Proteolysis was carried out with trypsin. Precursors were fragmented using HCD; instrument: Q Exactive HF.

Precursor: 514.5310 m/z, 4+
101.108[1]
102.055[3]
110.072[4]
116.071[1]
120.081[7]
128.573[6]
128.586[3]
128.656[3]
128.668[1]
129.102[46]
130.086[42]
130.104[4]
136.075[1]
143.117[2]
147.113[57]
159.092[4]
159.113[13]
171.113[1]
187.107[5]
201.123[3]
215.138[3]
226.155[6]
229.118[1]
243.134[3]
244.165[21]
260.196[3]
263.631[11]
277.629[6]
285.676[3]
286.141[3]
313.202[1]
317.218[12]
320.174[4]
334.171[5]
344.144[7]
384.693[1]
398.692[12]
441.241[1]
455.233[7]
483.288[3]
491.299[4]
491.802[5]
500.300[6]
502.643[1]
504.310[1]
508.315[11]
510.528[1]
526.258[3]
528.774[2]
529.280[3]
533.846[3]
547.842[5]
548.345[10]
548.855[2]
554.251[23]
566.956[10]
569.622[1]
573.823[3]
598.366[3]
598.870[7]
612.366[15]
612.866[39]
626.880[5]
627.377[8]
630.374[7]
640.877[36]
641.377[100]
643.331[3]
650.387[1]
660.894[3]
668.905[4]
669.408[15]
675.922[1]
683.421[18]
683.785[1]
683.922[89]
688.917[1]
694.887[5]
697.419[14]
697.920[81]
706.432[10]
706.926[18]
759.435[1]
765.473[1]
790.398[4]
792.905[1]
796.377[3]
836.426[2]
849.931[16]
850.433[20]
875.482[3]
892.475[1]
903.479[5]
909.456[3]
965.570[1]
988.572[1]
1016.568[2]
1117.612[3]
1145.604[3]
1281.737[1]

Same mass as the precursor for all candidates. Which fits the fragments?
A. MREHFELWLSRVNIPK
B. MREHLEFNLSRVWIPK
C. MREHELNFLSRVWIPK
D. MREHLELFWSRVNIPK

Best fit: D
Matched b and y ions per candidate: 7 for A, 11 for B, 9 for C and 15 for D.

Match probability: 99%
Assigned peaks: {"imm(K)": 101.108, "imm(E)": 102.055, "imm(H)": 110.072, "imm(F)": 120.081, "y1-H2O": 129.102, "y1-NH3": 130.086, "y1-H2O isotope": 130.104, "y1": 147.113, "imm(W)": 159.092, "y2-H2O": 226.155, "y2": 244.165, "b4^2+": 277.629, "b5^2+": 334.171, "b6^2+": 398.692, "b7^2+": 455.233, "a4": 526.258, "b8^2+": 528.774, "b8^2+ isotope": 529.280, "b4": 554.251, "b13^3+": 566.956, "y9^2+": 573.823, "y11^2+": 694.887, "b12^2+": 792.905, "b6": 796.377, "b13^2+": 849.931, "b13^2+ isotope": 850.433, "y14-H2O^2+": 875.482, "b7": 909.456}